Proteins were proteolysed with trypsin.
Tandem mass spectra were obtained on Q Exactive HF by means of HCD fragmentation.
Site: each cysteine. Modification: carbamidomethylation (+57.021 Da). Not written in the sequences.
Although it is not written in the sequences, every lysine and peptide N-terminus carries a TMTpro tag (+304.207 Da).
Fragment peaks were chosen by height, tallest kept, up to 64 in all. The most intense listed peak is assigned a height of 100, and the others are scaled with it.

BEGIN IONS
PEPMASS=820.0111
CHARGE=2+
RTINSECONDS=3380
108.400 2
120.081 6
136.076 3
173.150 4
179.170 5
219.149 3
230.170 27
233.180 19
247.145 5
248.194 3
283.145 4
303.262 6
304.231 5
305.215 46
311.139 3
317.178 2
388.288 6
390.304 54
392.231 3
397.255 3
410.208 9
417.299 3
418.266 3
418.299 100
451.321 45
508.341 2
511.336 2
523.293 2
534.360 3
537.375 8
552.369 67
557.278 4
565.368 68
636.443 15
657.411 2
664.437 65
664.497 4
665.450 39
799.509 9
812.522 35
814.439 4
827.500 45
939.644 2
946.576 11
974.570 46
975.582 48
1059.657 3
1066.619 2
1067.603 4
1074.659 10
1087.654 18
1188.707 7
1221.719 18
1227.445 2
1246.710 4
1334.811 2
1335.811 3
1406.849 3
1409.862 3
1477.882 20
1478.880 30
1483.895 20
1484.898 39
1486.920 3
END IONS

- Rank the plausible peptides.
  IFVYFITK (very high)

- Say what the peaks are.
  y1	451.321
y2	552.369
y3	665.450
y4	812.522
y5	975.582
y6	1074.659
y7	1221.719
b1	418.299
b2	565.368
b3	664.437
b4	827.500
b5	974.570
b6	1087.654
b7	1188.707
y2-H2O	534.360
a1	390.304
a2	537.375
a3	636.443
a4	799.509
a5	946.576
a6	1059.657
int FV-CO	219.149
int FV	247.145
int YF-CO	283.145
int YF	311.139
int FVY	410.208
int VYFI	523.293
int FVYF	557.278
Imm-F	120.081
Imm-Y	136.076
whole tag	305.215

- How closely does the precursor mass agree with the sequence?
  Calc. m/z 820.0094, error +2.1 ppm.